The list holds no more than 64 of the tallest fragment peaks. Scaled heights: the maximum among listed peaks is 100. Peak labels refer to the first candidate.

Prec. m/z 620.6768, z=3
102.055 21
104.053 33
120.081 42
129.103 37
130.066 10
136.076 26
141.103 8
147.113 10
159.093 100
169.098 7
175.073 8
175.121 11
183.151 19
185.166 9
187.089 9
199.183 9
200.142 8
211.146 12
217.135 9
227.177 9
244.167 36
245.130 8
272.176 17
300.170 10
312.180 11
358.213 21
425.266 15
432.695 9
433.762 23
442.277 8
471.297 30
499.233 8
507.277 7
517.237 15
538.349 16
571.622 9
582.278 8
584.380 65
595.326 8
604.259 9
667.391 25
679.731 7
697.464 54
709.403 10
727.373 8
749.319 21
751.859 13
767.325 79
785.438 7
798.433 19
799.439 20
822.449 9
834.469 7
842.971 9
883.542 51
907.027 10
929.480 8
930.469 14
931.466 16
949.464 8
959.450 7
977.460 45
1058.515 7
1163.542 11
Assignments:
| m/z | ion |
|---|---|
| 159.093 | immonium W |
| 767.325 | b7 |
| 584.380 | y5 |
| 697.464 | y6 |
| 883.542 | y7 |
| 977.460 | b9 |
| 129.103 | y1-H2O |
| 244.167 | y2 |
| 471.297 | y4 |
| 136.076 | immonium Y |
| 433.762 | y7-NH3^2 |
| 749.319 | b7-H2O |
| 102.055 | immonium E |
| 358.213 | y3 |
| 183.151 | internal-PI-CO |
| 272.176 | internal-IW-CO |
| 211.146 | internal-PI |
| 1163.542 | b10 |
| 300.170 | internal-IW |
| 147.113 | y1 |
| 604.259 | b6 |
| 199.183 | internal-LL-CO |
| 227.177 | internal-LL |
| 432.695 | b8^2 |
| 175.073 | a2 |
| 582.278 | b10^2 |
| 949.464 | a9 |
| 442.277 | y7^2 |
| 959.450 | b9-H2O |
Possible peptides:
1) DSGEKSYPIWLLLNPK [0.90]
Modified residues: none | Calculated monoisotopic mass: 1858.9829 Da | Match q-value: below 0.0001 | Precursor neutral mass: 1859.009 Da | Residues whose order the peaks leave open: D1-S6
Probable co-eluting peptide: FPLLSDQEMMELLHR (3+), giving y1 175.121, b2 245.130, y2 312.180, y3 425.266, y4 538.349, y5 667.391, y6 798.433, y7 929.480, y8 1058.515

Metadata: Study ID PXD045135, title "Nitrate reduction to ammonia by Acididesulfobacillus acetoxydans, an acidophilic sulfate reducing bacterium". In terms of species, the sample is from Acididesulfobacillus acetoxydans. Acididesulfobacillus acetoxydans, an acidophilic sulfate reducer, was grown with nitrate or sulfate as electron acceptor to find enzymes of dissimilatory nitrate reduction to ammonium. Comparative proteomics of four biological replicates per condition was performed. Sample conditions: strain: DSM 29876; material: cells; medium: anoxic basal medium with glycerol and yeast extract; time: mid-exponential phase; treatment: sulfate as electron acceptor (20 mM sulfate). Proteolytic enzyme: trypsin. Tandem mass spectra were obtained on Orbitrap Exploris 480 by means of HCD fragmentation.